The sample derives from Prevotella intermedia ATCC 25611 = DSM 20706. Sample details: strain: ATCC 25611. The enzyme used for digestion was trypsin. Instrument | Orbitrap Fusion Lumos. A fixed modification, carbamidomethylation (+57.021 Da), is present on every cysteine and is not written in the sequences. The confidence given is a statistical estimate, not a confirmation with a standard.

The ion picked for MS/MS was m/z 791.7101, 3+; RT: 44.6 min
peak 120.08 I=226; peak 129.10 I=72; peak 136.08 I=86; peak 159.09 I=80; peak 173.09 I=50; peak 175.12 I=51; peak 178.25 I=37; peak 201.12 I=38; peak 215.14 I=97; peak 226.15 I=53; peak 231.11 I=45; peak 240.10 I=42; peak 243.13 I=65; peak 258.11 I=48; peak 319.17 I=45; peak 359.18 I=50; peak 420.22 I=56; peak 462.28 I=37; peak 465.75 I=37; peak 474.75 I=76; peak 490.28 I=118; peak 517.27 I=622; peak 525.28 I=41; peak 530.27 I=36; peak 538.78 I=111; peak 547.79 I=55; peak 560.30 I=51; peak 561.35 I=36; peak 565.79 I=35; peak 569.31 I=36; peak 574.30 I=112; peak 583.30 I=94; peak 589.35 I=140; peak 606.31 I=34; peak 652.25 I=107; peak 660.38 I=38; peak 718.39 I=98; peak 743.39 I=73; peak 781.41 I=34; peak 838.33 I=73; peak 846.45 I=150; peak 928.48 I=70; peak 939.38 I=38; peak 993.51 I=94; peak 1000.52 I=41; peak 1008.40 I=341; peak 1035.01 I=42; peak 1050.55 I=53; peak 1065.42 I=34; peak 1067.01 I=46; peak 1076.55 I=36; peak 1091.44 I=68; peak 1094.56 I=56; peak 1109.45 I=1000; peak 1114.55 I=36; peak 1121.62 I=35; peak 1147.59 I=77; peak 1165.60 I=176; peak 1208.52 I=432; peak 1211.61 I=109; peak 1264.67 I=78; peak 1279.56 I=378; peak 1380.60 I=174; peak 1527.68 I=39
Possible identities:
1) NPTYKEVCTDATGFAEAVHIK with a sodium ion in place of a proton (+21.982 Da) (unlocalised)	uncertain
Observed mass: 2372.108 Da
Fragment matches: 718.39 y6 | 993.51 y9 | 1094.56 y10 | 547.79 y10(2+) | 1165.60 y11 | 583.30 y11(2+) | 1208.52 b10 | 1279.56 b11 | 1380.60 b12 | 129.10 y1-H2O | 1076.55 y10-H2O | 538.78 y10-H2O(2+) | 1147.59 y11-H2O | 574.30 y11-H2O(2+) | 120.08 imm. F | 136.08 imm. Y